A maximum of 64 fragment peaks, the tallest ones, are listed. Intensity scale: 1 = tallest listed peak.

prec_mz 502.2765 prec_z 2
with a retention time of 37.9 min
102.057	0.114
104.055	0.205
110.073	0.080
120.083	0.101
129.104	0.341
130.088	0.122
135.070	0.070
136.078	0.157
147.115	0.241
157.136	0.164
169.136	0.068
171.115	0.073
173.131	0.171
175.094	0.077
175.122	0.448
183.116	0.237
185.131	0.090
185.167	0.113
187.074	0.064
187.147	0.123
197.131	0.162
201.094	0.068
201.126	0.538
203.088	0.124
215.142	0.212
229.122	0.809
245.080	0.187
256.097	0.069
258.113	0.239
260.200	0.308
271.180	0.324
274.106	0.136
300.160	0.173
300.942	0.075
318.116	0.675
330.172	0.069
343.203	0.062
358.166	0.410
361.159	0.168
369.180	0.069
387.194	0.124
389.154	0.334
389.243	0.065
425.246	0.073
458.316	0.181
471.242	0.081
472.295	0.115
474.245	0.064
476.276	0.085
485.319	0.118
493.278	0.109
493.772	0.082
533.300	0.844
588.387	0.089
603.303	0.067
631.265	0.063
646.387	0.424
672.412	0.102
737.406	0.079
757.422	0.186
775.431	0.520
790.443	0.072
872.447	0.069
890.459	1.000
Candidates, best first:
  IDEIGSEIK - confident
Chemical formula: C43H74N10O17; Monoisotopic mass: 1002.5233 Da; Share of listed intensity explained: 54%; Bond coverage: 8 of 8; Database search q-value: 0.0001; Taxon: Brochothrix thermosphacta; Measured neutral mass: 1002.538 Da; Residues the ladder does not order: none
Ion assignments:
147.115	y1
260.200	y2
389.243	y3
476.276	y4
533.300	y5
646.387	y6
775.431	y7
890.459	y8
229.122	b2
358.166	b3
129.104	y1-H2O
130.088	y1-NH3
757.422	y7-H2O
872.447	y8-H2O
201.126	a2
330.172	a3
171.115	int IG
245.080	int DE
256.097	int GSE-H2O
274.106	int GSE
300.160	int EIG
387.194	int EIGS
102.057	immonium E

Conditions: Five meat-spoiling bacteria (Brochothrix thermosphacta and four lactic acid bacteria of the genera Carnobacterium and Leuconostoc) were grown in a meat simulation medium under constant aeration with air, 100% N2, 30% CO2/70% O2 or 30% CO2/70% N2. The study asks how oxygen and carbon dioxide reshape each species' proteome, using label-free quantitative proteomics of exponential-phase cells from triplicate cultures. Experimental condition: material: bacterial cells; medium: meat simulation medium; time: exponential growth phase. The digest was prepared with trypsin. Acquisition details: instrument Q Exactive HF-X, fragmentation HCD.